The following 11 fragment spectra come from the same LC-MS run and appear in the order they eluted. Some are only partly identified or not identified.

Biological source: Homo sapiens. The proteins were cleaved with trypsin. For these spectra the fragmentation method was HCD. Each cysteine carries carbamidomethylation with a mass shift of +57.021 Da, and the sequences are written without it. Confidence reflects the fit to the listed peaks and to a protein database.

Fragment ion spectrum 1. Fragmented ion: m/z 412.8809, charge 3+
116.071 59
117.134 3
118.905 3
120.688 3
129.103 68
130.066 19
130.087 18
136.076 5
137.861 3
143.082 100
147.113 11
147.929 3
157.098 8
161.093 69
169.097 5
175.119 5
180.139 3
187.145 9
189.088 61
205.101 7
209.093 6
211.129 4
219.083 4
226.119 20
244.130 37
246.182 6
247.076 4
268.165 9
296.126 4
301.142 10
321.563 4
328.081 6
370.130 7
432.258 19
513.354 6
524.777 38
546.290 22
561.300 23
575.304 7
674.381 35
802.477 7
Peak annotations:
129.10 → y1-H2O
130.09 → y1-NH3
147.11 → y1
161.09 → a2
189.09 → b2
244.13 → internal DK
247.08 → internal MD
432.26 → y3
524.78 → y8 2+
561.30 → y4
575.30 → y9 2+
674.38 → y5
802.48 → y6
Call: STMDKLEREK (0.99)
Taxon: Homo sapiens

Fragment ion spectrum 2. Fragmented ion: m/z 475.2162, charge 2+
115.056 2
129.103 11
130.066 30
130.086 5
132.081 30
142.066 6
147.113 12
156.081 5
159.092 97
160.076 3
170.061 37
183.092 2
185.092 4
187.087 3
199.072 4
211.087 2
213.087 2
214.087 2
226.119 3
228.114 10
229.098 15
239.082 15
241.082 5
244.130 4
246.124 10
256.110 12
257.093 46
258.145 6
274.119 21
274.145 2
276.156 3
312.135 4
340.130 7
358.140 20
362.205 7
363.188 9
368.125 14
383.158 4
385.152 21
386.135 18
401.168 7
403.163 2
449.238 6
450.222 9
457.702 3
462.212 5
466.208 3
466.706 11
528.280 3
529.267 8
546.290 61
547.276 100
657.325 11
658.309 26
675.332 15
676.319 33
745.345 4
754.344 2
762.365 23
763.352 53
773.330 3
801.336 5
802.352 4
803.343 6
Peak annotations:
129.10 → y1-H2O
130.09 → y1-NH3
147.11 → y1
159.09 → W immonium
185.09 → internal PS
246.12 → a2
256.11 → b2-H2O
258.15 → y2-H2O
274.12 → b2
276.16 → y2
363.19 → y3
385.15 → b3-H2O
401.17 → internal SEPS
403.16 → b3
450.22 → y4
466.21 → prec-H2O 2+
466.71 → prec-NH3 2+
529.27 → y5-H2O
547.28 → y5
658.31 → y6-H2O
676.32 → y6
745.35 → y7-H2O
763.35 → y7
Call: WSEPSSQ(+0.98)K (0.99)
Taxon: Homo sapiens

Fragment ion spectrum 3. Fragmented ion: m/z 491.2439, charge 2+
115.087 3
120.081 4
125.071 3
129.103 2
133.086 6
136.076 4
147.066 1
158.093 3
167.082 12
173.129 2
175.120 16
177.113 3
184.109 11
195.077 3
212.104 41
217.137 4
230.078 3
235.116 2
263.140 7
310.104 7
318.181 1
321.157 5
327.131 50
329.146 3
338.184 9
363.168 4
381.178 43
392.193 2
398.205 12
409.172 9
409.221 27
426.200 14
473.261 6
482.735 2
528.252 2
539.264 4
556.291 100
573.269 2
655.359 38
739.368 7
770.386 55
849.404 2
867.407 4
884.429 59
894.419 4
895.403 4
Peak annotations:
120.08 → F immonium
136.08 → Y immonium
158.09 → y1-NH3
175.12 → y1
184.11 → a2
195.08 → b2-NH3
212.10 → b2
230.08 → internal ND
310.10 → b3-NH3
318.18 → internal VFA
321.16 → y2-NH3
327.13 → b3
329.15 → internal NDV
338.18 → y2
392.19 → y3-NH3
398.21 → a4
409.17 → b4-NH3
409.22 → y3
426.20 → b4
482.74 → prec-NH3 2+
539.26 → y4-NH3
556.29 → y4
573.27 → b5
655.36 → y5
770.39 → y6
867.41 → y7-NH3
884.43 → y7
Call: PNDVFAYR (0.99)
Taxon: Homo sapiens

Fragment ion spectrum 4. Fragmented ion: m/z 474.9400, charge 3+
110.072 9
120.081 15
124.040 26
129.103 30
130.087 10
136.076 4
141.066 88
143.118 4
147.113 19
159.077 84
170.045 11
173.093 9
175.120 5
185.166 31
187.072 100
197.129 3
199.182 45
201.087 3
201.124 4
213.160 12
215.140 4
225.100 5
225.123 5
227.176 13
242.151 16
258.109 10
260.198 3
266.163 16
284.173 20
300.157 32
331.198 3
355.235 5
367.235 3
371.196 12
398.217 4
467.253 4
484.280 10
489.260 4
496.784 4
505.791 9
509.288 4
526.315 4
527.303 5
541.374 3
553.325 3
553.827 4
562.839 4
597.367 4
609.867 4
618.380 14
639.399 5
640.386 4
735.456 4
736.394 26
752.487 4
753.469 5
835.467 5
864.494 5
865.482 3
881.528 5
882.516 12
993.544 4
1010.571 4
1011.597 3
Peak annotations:
110.07 → H immonium
129.10 → y1-H2O
130.09 → y1-NH3
147.11 → y1
159.08 → a2
187.07 → b2
199.18 → internal LI-CO
227.18 → internal LI
242.15 → internal IQ
258.11 → internal QE
266.16 → y2-H2O
284.17 → y2
300.16 → b3
355.24 → internal LIQ
371.20 → internal IQE
484.28 → internal ELIQ
496.78 → y8-H2O 2+
505.79 → y8 2+
509.29 → y4-H2O
527.30 → y4
553.33 → y9-H2O 2+
553.83 → y9-NH3 2+
609.87 → y10-H2O 2+
640.39 → y5
753.47 → y6
864.49 → y7-H2O
865.48 → y7-NH3
882.52 → y7
993.54 → y8-NH3
1010.57 → y8
Call: GELIQELIKN(+0.98)HK (0.65) / GELIQ(+0.98)ELIKNHK (0.35)
Taxon: Homo sapiens

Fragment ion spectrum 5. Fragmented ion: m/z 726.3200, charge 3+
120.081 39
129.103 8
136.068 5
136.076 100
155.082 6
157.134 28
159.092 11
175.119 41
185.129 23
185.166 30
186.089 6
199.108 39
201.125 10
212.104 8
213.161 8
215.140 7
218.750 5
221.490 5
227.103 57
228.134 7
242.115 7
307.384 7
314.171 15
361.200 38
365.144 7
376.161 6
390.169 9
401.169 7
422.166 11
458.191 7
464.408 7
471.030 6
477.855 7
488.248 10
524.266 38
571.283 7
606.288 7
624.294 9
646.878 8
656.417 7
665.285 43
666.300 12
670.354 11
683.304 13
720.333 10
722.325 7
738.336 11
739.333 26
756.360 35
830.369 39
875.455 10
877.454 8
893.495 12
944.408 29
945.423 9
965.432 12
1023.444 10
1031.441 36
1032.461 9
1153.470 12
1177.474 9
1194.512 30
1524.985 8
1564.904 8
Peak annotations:
120.08 → F immonium
136.08 → Y immonium
155.08 → b2
159.09 → W immonium
175.12 → y1
242.12 → b3
361.20 → y2
390.17 → internal PEY
401.17 → internal PSTD
458.19 → b5
524.27 → y3
571.28 → b6
624.29 → b7-H2O
738.34 → b8-H2O
739.33 → b8-NH3
756.36 → b8
945.42 → y6
965.43 → b10-NH3
1177.47 → y8-H2O
Call: GPSTDLANPEYSNFCYWR (0.90)
Taxon: Homo sapiens

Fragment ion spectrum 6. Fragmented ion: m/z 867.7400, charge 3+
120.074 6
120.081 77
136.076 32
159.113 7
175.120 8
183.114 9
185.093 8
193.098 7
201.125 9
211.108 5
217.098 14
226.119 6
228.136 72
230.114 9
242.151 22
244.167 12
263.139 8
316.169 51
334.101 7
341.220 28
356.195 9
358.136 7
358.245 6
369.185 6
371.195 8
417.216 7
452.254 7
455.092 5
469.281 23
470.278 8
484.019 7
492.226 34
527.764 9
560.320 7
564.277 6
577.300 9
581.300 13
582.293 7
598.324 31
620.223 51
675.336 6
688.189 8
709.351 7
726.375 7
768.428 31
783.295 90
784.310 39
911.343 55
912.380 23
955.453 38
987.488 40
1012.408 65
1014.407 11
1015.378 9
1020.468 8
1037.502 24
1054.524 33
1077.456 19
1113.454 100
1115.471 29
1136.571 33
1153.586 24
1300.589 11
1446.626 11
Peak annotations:
120.08 → F immonium
136.08 → Y immonium
175.12 → y1
211.11 → b2-NH3
228.14 → b2
341.22 → b3
356.20 → internal NLQ
358.14 → internal GAND
371.20 → internal LQE
452.25 → b4-NH3
469.28 → b4
581.30 → b5-NH3
598.32 → b5
709.35 → b7-NH3
726.38 → b7
955.45 → b9
1037.50 → b10-NH3
1054.52 → b10
1136.57 → b11-NH3
1153.59 → b11
Call: LNLQEGANDVVFSVTTQ(+0.98)YQGTCR (0.45) / LNLQEGANDVVFSVTTQYQ(+0.98)GTCR (0.45) / none of these (0.10)
Taxon: Homo sapiens

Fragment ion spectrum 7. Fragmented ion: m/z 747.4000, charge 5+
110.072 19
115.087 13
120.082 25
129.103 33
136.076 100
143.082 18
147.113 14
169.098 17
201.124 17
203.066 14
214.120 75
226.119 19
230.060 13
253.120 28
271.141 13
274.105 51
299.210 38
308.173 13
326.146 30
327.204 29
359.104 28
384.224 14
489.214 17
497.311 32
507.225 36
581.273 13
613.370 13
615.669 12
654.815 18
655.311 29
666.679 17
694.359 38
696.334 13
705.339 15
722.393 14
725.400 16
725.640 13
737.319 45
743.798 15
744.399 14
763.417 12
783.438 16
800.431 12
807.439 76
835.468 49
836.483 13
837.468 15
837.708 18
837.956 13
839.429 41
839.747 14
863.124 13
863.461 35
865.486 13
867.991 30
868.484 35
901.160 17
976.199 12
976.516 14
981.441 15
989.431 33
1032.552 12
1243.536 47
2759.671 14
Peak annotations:
110.07 → H immonium
129.10 → y1-H2O
136.08 → Y immonium
147.11 → y1
203.07 → b2
274.11 → b3
299.21 → internal LGK
308.17 → internal LGH
581.27 → b6
666.68 → b18 3+
694.36 → b7
722.39 → y6
743.80 → prec-NH3 5+
807.44 → b8
835.47 → y7
863.12 → y22 3+
863.46 → y22 3+ isotope
867.99 → y15 2+
1032.55 → b10
Call: SDALGHILPQLGKDWTHQGITSLYHKIQLNGYK at M+1 (0.80) / SDALGHILPQLGKDWTHQ(+0.98)GITSLYHKIQLNGYK (0.05)
Taxon: Homo sapiens

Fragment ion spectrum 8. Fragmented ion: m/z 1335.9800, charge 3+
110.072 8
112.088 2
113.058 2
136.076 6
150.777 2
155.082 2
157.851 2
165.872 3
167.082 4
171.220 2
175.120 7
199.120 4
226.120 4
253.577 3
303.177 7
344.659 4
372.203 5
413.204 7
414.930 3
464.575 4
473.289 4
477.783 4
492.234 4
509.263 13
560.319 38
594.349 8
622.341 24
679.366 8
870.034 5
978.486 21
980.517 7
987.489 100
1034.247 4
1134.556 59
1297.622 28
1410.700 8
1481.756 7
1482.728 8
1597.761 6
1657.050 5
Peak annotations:
110.07 → H immonium
112.09 → R-NH3 immonium
136.08 → Y immonium
155.08 → internal GP
175.12 → y1
226.12 → internal PQ
303.18 → y3
372.20 → b3
413.20 → internal PSDI
473.29 → y5
492.23 → b4-NH3
509.26 → b4
560.32 → y6
594.35 → a5
622.34 → b5
679.37 → b6
978.49 → b9
987.49 → y10
1134.56 → y11
1297.62 → y12
1410.70 → y13
1481.76 → y14
1482.73 → b13
1597.76 → b14
Call: RSQHLGPSDIYLDDLPSLDSEN(+0.98)AALYFPQSDSGLGAR (0.60) / RSQHLGPSDIYLDDLPSLDSENAALYFPQSDSGLGAR at M+1 (0.30)
Taxon: Homo sapiens

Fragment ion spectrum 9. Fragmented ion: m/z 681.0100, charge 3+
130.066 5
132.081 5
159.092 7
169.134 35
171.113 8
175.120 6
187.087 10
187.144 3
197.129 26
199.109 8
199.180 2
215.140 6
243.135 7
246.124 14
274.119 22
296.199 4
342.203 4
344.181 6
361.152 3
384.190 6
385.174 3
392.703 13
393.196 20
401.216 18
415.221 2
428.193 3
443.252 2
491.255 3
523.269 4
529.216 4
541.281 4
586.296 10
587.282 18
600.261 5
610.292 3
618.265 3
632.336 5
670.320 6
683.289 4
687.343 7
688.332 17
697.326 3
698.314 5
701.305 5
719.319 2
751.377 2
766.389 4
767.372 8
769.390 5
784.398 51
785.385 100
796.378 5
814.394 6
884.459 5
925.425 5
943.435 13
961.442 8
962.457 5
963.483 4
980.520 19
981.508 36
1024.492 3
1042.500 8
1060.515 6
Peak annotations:
159.09 → W immonium
169.13 → internal VP-CO
171.11 → internal PT-CO
175.12 → y1
187.14 → internal TL-CO
197.13 → internal VP
199.11 → internal PT
215.14 → internal TL
243.14 → internal LE
246.12 → a2
274.12 → b2
296.20 → internal VPV
342.20 → internal LEV
344.18 → internal TLE
361.15 → b3
384.19 → y3-NH3
385.17 → internal PTGQ(+0.98)
393.20 → y7 2+
401.22 → y3
415.22 → internal ATLE
443.25 → internal TLEV
491.26 → y9 2+
529.22 → b4-H2O
587.28 → y5
600.26 → b5-H2O
618.27 → b5
670.32 → y6-H2O
688.33 → y6
701.31 → b6-H2O
719.32 → b6
767.37 → y7-H2O
785.39 → y7
814.39 → b7-H2O
884.46 → y8
943.44 → b8-H2O
961.44 → b8
963.48 → y9-H2O
981.51 → y9
1042.50 → b9-H2O
1060.52 → b9
Call: SWSWATLEVPVPTGQ(+0.98)PER (0.95)
Taxon: Homo sapiens

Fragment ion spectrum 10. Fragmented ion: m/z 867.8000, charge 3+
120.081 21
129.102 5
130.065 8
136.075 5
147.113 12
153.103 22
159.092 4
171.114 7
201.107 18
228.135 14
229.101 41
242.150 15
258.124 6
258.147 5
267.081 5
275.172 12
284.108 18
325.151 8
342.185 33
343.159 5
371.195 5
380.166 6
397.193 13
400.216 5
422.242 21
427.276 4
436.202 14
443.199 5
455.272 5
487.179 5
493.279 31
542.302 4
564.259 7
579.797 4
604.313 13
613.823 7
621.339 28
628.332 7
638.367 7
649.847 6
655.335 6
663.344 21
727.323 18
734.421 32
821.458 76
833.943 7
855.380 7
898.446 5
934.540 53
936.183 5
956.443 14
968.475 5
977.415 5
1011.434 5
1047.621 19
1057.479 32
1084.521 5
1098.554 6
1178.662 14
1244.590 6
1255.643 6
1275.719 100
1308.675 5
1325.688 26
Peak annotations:
120.08 → F immonium
129.10 → y1-H2O
136.08 → Y immonium
147.11 → y1
159.09 → W immonium
171.11 → internal AV
201.11 → internal PM-CO
228.14 → b2
229.10 → internal PM
242.15 → internal LQ
258.12 → internal WA
258.15 → y2-NH3
275.17 → y2
342.19 → internal PMI
422.24 → y3
455.27 → internal PMIL
493.28 → y4
542.30 → internal PMILS
604.31 → y5-NH3
621.34 → y5
638.37 → y11 2+
663.34 → b12 2+
734.42 → y6
821.46 → y7
833.94 → b15 2+
934.54 → y8
1047.62 → y9
1084.52 → b9
1178.66 → y10
1275.72 → y11
1325.69 → b12
Call: INGKHYNWAVAAPMILSLQAFQK at M+1 (0.90)
Taxon: Homo sapiens

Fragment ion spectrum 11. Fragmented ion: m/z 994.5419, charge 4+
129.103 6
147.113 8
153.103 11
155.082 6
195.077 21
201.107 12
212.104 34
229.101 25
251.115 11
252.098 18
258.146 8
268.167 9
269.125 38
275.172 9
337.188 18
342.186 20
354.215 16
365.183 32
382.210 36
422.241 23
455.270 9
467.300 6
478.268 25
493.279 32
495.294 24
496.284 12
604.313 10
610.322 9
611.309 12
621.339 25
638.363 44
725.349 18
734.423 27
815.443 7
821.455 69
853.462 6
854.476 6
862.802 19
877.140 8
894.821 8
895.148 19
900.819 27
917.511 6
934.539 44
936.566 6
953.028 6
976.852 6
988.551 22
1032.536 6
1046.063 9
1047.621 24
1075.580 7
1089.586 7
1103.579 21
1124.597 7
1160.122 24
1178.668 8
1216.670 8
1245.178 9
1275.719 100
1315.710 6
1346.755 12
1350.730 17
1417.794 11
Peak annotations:
129.10 → y1-H2O
147.11 → y1
155.08 → internal PG
195.08 → b2-NH3
201.11 → internal PM-CO
212.10 → b2
229.10 → internal PM
251.12 → b3-H2O
252.10 → b3-NH3
258.15 → y2-NH3
268.17 → internal PGL
269.13 → b3
275.17 → y2
342.19 → internal PMI
354.22 → a4
365.18 → b4-NH3
382.21 → b4
422.24 → y3
455.27 → internal PMIL
467.30 → a5
478.27 → b5-NH3
493.28 → y4
495.29 → b5
604.31 → y5-NH3
610.32 → b6
611.31 → internal PGLLDD
621.34 → y5
638.36 → y11 2+
725.35 → b7
734.42 → y6
821.46 → y7
853.46 → b23 3+
877.14 → b24 3+
900.82 → b25 3+
917.51 → y8-NH3
934.54 → y8
976.85 → b27 3+
1047.62 → y9
1178.67 → y10
1275.72 → y11
1346.76 → y12
1350.73 → b25 2+
1417.79 → y13
Call: NPGLLDDPNLVVKINGKHYNWAVAAPMILSLQAFQK (0.99)
Taxon: Homo sapiens